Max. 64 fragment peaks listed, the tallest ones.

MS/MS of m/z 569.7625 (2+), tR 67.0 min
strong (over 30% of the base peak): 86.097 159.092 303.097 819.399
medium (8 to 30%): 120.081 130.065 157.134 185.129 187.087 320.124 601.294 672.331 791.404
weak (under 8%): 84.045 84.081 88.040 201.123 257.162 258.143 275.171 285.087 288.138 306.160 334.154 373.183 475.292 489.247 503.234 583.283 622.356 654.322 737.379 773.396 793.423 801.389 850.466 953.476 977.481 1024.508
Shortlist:
1. ESRLDAFWD, firm, 99%
Elemental formula: C51H71N13O17 | Monoisotopic mass: 1137.5091 Da | Mass error: +1.2 ppm | From protein: Protein kinase C binding protein 1 (Zmynd8, Q80Y82) | Protein positions: 1247-1255 | Measured neutral mass: 1137.510 Da | Order taken from the database: E1-R3, L4-D5, W8-D9
Peak labels: y2 (320.124) | b3 (373.183) | b5 (601.294) | b6 (672.331) | b7 (819.399) | b5-H2O (583.283) | b6-H2O (654.322) | b7-H2O (801.389) | a7 (791.404) | int. FW-CO (306.160) | int. FW (334.154) | E-H2O immonium (84.045) | L/I immonium (86.097) | D immonium (88.040) | F immonium (120.081) | W immonium (159.092)

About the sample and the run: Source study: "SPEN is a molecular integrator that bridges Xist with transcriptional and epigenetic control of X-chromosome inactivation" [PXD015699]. Organism of origin: Mus musculus. Experimental condition: material: nuclear extract; extract: GFP-trap immunoprecipitate. Proteins were digested with trypsin. Instrument: Q Exactive HF-X (fragmentation by HCD).